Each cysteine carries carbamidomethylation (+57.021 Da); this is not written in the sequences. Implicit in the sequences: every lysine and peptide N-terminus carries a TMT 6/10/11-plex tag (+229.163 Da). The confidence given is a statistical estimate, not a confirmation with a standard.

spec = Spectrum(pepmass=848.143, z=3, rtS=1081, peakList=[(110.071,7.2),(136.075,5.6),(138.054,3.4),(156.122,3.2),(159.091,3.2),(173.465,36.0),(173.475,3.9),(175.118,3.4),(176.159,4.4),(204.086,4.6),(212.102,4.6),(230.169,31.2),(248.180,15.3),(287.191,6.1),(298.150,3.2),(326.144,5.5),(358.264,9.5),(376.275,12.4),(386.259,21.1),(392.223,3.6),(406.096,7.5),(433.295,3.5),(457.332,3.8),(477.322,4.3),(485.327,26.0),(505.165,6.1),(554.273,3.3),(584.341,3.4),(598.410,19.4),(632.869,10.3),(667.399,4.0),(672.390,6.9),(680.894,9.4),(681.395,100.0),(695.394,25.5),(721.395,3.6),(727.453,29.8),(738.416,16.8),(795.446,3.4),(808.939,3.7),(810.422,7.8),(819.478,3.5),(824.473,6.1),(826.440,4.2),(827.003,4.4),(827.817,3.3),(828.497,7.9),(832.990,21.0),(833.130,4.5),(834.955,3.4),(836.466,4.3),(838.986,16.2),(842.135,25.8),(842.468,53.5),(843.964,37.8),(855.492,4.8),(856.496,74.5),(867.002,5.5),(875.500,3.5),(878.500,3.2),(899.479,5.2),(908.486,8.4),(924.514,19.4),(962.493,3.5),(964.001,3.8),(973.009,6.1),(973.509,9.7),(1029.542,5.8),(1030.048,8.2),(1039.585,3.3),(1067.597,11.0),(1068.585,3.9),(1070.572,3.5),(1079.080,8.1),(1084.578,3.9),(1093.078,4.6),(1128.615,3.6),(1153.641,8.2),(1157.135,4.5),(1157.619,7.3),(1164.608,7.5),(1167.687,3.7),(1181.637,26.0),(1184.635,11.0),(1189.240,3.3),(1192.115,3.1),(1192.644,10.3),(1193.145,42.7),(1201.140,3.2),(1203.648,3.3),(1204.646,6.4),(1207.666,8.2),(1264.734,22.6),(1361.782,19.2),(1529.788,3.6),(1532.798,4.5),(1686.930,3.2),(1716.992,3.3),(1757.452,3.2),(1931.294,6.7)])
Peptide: GVVIEEPNNPPKDSMTK
Posterior probability: 99%
Modified residues: only the fixed ones; Molecular formula: C103[13C]12H191N24[15N]3O34S; Cleavages seen: 15 of 16; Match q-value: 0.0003; Source protein: SWR1-complex protein 3 domain-containing protein (CTHT_0018040, G0S2Q0); Protein positions: 123-139; Taxon: Chaetomium thermophilum; Order taken from the database: S14-M15
Assignments: y1 376.28, y2 477.32, y4 695.39, y5 810.42, y6 1167.69, y6 2+ 584.34, y7 1264.73, y7 2+ 632.87, y8 1361.78, y8 2+ 681.40, y9 2+ 738.42, y10 2+ 795.45, y11 1686.93, y11 2+ 843.96, y12 2+ 908.49, y13 2+ 973.01, y14 2+ 1029.54, y15 2+ 1079.08, y16 2+ 1128.62, b1 287.19, b2 386.26, b3 485.33, b4 598.41, b5 727.45, b6 856.50, b8 1067.60, b9 1181.64, b12 2+ 867.00, b13 2+ 924.51, y8-H2O 2+ 672.39, y11-H2O 2+ 834.96, y12-H2O 2+ 899.48, y13-H2O 2+ 964.00, y15-NH3 2+ 1070.57, b9-NH3 1164.61, a2 358.26, a3 457.33, a6 828.50, a9 1153.64, p-H2O 3+ 842.14, p-NH3 3+ 842.47, PN internal 212.10, PNN internal 326.14, PPKD internal 667.40, whole tag 230.17, y13 2+ isotope 973.51, y14 2+ isotope 1030.05

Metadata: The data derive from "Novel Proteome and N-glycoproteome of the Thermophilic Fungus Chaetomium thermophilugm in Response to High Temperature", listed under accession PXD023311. The sample was obtained from Thermochaetoides thermophila. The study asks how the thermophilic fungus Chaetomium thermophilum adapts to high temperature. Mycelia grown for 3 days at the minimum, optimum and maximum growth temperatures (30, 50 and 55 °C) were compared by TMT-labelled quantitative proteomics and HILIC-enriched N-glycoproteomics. Protease: trypsin. Acquisition details: instrument Q Exactive Plus, fragmentation HCD.